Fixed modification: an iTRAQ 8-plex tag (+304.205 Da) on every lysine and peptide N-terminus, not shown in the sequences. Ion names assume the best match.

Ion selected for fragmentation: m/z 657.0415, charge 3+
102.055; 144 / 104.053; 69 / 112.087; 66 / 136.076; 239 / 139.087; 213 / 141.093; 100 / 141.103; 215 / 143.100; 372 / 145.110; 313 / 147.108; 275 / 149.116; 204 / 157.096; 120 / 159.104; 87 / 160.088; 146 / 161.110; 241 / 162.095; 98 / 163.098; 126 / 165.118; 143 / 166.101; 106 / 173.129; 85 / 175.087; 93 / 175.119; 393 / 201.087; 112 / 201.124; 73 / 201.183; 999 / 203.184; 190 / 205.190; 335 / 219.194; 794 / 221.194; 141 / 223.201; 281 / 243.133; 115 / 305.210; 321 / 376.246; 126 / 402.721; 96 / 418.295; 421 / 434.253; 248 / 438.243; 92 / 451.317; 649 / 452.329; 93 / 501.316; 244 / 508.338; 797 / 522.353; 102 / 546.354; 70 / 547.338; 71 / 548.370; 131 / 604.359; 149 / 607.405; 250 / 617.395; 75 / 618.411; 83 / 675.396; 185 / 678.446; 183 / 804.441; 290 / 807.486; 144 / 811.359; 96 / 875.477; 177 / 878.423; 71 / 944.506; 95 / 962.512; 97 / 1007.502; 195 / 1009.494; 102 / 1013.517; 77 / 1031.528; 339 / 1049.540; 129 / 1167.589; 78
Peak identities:
imm(E): 102.055
tag ion: 305.210
b1: 418.295
y1: 451.317
y2: 508.338
b3: 604.359
y3: 607.405
b4: 675.396
y4: 678.446
b5: 804.441
y5: 807.486
b6: 875.477
b7-H2O: 944.506
b7: 962.512
b8-H2O: 1031.528
b8: 1049.540
Hits:
#1 IGEAEASSIEAVGK [near certain, 99%]
Modifications: only the fixed ones
Calculated mass: 1968.0989 Da
Mass error: +1.9 ppm
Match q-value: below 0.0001
Stretches of unproven order: G2-E3

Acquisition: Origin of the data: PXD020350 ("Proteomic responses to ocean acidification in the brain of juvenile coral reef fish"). Organism: Acanthochromis polyacanthus. The sample: material: whole brain; time: juvenile, 5 weeks old; extract: protein, tryptic peptides, SCX fractionated; mixed channels: control and elevated CO2 (short-term, long-term, inter-generational) for sensitive and tolerant parental phenotypes. The sample was digested using trypsin. Instrument = Q Exactive HF.